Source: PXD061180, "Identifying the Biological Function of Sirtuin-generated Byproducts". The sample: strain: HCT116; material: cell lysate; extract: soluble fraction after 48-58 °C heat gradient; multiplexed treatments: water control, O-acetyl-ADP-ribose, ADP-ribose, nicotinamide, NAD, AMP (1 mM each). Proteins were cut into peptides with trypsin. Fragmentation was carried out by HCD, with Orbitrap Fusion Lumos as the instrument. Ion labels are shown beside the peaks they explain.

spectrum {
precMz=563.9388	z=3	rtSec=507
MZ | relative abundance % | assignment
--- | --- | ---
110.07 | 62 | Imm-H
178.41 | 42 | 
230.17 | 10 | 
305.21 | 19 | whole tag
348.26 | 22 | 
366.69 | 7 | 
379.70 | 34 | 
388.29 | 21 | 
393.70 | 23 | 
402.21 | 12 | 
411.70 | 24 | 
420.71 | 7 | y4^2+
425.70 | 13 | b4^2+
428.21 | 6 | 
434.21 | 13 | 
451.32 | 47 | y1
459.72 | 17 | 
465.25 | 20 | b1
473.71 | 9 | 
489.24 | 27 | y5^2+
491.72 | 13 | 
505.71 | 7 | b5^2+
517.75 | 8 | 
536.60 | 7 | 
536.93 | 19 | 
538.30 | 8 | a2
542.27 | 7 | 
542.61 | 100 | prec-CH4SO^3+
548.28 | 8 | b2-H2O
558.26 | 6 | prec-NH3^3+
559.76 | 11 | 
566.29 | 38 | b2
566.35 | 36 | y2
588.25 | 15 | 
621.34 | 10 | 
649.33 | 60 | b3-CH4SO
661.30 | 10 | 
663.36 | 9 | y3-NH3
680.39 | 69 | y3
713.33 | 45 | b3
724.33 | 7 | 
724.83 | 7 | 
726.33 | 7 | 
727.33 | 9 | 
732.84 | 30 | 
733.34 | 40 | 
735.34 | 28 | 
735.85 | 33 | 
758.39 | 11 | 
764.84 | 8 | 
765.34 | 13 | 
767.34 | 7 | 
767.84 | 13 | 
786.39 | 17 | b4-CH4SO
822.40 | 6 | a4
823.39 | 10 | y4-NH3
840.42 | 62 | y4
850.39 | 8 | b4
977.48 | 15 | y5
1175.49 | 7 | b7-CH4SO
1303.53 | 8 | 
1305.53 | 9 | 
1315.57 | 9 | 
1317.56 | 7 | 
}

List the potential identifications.
1. (tmtpro)-C(cam)TM(ox)HC(cam)NDK(tmtpro)	very strong, 99%

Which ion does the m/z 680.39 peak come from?
m/z 680.39, ion y3, the last 3 residues (NDK), charge 1+.

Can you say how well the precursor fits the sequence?
The expected m/z is 563.9383, making the error +0.9 ppm.

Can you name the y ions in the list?
y1, y2, y3, y4 and y5.